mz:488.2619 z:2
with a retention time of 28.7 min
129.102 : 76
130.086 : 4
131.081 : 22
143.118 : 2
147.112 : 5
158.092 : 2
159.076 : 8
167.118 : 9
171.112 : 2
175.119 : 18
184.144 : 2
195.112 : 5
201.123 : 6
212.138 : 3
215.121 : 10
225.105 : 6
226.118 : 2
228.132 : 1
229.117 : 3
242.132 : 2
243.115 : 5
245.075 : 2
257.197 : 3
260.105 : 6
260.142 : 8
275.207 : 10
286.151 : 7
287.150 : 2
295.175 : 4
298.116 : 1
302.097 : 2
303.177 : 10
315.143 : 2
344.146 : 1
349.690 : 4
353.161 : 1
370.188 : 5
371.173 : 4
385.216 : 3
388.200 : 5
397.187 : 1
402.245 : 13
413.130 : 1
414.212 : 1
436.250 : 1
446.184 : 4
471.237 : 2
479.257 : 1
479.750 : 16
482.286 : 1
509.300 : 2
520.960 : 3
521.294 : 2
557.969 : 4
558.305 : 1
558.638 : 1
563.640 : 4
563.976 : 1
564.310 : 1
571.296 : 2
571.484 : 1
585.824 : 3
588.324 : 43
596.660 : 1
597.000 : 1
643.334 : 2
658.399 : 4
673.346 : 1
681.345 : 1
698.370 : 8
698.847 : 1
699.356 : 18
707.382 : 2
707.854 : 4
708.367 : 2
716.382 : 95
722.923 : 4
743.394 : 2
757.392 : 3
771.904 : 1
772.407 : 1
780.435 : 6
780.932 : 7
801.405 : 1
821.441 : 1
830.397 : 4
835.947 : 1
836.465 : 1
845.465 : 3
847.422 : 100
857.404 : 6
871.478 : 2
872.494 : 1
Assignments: 175.119 y1 +R, 303.177 y2 +Q, 402.245 y3 +V, 588.324 y4 +W, 716.382 y5 +Q, 847.422 y6 +M, 260.142 b2 +KM, 388.200 b3 +Q, 673.346 b5 +WV, 801.405 b6 +Q, 158.092 y1-NH3, 286.151 y2-NH3, 385.216 y3-NH3, 571.296 y4-NH3, 699.356 y5-NH3, 830.397 y6-NH3, 242.132 b2-H2O, 243.115 b2-NH3, 370.188 b3-H2O, 371.173 b3-NH3, 479.257 prec-H2O(2+), 479.750 prec-NH3(2+), 228.132 internal VQ, 260.105 internal MQ, 287.150 internal QW-CO, 315.143 internal QW, 414.212 internal QWV, 446.184 internal MQW
Matches:
1) KMQWVQR 99%
Modifications: none
Molecular formula: C43H70N14O10S
Calculated monoisotopic mass: 974.5120 Da
Share of listed intensity explained: 57%
Backbone bonds with an ion: 6 of 6
From protein: Probable thioesterase PNKD (PNKD, Q8N490)
Neutral mass: 974.509 Da

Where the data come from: Source organism: Homo sapiens. Peptides were produced with trypsin as the protease. Fragmentation: HCD.